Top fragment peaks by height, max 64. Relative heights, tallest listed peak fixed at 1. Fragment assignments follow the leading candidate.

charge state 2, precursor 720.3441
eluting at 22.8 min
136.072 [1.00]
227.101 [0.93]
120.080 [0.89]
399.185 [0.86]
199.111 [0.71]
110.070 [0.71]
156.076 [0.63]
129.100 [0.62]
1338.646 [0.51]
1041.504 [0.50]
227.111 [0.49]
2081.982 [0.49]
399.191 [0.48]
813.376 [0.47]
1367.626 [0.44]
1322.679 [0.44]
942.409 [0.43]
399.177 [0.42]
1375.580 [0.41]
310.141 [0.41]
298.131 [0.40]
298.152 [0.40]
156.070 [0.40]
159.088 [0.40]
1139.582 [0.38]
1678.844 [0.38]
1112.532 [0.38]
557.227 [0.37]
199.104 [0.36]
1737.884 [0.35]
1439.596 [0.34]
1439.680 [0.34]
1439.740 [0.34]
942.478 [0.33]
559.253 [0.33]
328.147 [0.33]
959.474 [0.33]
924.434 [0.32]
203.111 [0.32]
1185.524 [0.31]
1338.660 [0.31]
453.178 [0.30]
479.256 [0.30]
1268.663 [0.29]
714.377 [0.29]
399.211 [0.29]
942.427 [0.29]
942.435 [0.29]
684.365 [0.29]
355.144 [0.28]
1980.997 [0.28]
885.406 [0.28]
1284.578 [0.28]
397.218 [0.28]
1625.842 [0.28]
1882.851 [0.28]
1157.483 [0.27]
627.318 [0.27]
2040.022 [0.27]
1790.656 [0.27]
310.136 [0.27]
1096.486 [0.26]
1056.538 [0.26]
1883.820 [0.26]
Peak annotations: Imm-H = 110.070, y1 = 156.076, b2 = 199.111, b3-H2O = 310.141, b3 = 328.147, b4 = 399.185, b6 = 627.318, y7 = 813.376, y8-H2O = 924.434, y8 = 942.435, y9 = 1041.504, y10 = 1112.532, b11 = 1185.524, b12 = 1284.578, y12 = 1338.646, parent = 1439.680
Top hit: TPEAVEGWSDLVH (prob. 0.99)
Cleavages seen: 8 of 12; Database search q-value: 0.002; Protein match: Divergent protein kinase domain 2A (DIPK2A, Q8NDZ4); Precursor neutral mass: 1438.674 Da; Order not shown by the fragments: G7-L11

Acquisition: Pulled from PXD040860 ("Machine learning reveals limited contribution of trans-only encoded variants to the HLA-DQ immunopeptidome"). Species of origin: Homo sapiens. Conditions of this sample: run type: fraction series; strain: IHW09004; material: HLA-homozygous B lymphoblastoid cells; medium: RPMI with 15% fetal bovine serum and sodium pyruvate; extract: HLA-DQ-bound peptides (SPVL3 antibody affinity eluate); fraction: RP-HPLC fraction 23. Enzyme field: none; sample not digested. What were the spectra measured on? TripleTOF 5600.